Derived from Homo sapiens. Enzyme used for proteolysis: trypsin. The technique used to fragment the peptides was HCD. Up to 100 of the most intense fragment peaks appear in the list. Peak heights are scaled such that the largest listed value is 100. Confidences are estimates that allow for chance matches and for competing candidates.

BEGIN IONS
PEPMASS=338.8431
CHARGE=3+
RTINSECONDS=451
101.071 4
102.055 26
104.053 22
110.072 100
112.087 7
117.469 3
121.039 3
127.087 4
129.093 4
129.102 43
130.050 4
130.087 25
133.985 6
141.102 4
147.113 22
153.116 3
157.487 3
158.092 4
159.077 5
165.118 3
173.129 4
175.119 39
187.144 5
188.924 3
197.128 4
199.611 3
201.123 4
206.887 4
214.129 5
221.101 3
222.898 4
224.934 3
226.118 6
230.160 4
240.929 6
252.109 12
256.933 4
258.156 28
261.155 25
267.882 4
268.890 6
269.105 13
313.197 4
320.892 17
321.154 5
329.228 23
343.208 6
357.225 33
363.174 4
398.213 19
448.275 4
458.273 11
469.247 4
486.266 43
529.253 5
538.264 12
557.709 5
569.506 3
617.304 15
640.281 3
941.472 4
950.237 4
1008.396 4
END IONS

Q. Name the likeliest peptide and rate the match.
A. RTVEMHNK (prob. 0.99)

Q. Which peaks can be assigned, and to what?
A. y1 (147.113) | y2 (261.155) | y3 (398.213) | y3(2+) (199.611) | y4 (529.253) | b2 (258.156) | b3 (357.225) | b4 (486.266) | b5 (617.304) | y1-18 (129.102) | y1-17 (130.087) | y5-18 (640.281) | a2 (230.160) | a3 (329.228) | a4 (458.273) | int TV-28 (173.129) | int TV (201.123) | int HN (252.109) | int MH (269.105) | imm E (102.055) | imm M (104.053) | imm H (110.072) | imm R-17 (112.087)

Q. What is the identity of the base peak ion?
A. The ion imm H gives the peak at m/z 110.072; it corresponds to the immonium ion of histidine.